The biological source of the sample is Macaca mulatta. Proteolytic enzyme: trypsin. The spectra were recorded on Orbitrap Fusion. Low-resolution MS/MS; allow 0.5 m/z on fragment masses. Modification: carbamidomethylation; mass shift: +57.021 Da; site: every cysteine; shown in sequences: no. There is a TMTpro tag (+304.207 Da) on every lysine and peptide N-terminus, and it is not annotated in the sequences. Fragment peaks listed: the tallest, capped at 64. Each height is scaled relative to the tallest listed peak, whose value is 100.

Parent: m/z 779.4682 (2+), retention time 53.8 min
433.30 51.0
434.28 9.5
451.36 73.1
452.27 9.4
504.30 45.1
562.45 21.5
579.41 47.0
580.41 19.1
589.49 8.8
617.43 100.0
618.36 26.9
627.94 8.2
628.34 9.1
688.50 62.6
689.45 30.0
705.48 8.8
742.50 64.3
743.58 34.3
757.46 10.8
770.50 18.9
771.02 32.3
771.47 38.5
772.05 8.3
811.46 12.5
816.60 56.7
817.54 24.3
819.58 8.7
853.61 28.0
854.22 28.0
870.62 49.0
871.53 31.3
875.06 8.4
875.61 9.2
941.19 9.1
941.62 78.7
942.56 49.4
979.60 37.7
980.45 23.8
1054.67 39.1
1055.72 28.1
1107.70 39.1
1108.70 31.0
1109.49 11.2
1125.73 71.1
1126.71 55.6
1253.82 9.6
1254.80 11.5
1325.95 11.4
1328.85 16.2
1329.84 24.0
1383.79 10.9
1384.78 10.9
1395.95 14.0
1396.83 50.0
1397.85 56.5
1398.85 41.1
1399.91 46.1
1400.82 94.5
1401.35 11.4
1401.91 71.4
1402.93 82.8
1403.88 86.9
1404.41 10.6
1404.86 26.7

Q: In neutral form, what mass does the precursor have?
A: 1556.922 Da, from (m/z − 1.00728) × 2.

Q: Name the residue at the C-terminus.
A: That is lysine (K).

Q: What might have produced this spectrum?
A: QALAQYQK
Conf.: 99%

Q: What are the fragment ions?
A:
433.30	b1
434.28	b1 isotope
451.36	y1
452.27	y1 isotope
504.30	b2
562.45	y2-NH3
579.41	y2
580.41	y2 isotope
589.49	a3
617.43	b3
618.36	b3 isotope
688.50	b4
689.45	b4 isotope
742.50	y3
743.58	y3 isotope
770.50	p-H2O(2+)
816.60	b5
817.54	b5 isotope
870.62	y4
871.53	y4 isotope
941.62	y5
942.56	y5 isotope
979.60	b6
980.45	b6 isotope
1054.67	y6
1055.72	y6 isotope
1107.70	b7
1108.70	b7 isotope
1125.73	y7
1126.71	y7 isotope

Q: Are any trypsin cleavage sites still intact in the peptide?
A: None.

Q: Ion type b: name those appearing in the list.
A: b1, b2, b3, b4, b5, b6 and b7.

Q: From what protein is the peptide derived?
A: Complement C3 (C3, Q2UVX4, Bos taurus), residues 1276 to 1283; number of other genes with the same peptide: 2.

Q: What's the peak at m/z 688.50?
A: The m/z 688.50 peak is b4, meaning the first 4 residues (QALA), charge 1+.